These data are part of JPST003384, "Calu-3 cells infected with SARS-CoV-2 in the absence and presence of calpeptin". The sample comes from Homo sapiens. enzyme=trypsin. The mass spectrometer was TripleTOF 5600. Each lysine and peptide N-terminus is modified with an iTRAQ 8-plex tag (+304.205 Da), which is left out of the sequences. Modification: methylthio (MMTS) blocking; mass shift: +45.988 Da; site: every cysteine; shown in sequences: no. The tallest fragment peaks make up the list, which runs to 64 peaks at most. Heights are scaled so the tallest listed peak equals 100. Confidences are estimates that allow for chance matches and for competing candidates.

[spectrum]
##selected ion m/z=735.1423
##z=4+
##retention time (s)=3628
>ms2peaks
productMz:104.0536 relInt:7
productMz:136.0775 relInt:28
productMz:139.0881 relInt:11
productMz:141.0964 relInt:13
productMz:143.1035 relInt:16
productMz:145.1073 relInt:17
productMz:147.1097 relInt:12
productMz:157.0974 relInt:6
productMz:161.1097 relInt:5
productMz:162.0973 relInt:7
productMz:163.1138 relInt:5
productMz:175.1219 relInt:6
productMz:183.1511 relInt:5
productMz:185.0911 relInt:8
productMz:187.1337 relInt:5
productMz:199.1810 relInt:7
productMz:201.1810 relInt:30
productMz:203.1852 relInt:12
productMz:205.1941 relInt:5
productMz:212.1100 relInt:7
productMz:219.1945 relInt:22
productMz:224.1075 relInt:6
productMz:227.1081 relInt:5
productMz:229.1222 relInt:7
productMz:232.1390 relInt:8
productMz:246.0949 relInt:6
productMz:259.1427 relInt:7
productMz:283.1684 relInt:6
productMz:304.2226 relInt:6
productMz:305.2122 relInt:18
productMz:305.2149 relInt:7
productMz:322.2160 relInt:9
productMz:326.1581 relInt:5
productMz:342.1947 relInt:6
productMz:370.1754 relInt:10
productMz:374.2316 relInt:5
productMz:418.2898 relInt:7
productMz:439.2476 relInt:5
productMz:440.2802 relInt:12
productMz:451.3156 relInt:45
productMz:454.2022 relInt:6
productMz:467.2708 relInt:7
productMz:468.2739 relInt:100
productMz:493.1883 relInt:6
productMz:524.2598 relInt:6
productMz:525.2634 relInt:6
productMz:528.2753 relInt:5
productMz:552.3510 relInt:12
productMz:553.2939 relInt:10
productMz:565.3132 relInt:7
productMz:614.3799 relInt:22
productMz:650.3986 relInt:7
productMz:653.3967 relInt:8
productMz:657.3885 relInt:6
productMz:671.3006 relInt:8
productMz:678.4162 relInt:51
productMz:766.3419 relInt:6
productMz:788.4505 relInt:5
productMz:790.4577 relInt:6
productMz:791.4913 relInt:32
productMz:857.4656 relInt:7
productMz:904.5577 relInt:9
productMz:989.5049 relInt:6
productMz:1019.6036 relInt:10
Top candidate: YPLIIDPSGQATEFIMNEYK - 0.90
Modifications: only the fixed ones; Molecular formula: C121[13C]14H209N29[15N]2O39S; Calculated mass: 2936.5455 Da; Precursor error: -1.8 ppm; Share of listed intensity explained: 46%; Bond coverage: 7 of 19; Protein match: Cytoplasmic dynein 1 heavy chain 1 (DYNC1H1, Q14204); Measured neutral mass: 2936.540 Da; Order not shown by the fragments: P2-L3, I5-D6, P7-M16, N17-E18
Assigned peaks:
451.3156  y(1)
614.3799  y(2)
857.4656  y(4)
468.2739  b(1)
678.4162  b(3)
791.4913  b(4)
1019.6036  b(6)
440.2802  a(1)
157.0974  int PS-CO
185.0911  int PS
104.0536  immonium M
136.0775  immonium Y
305.2122  whole tag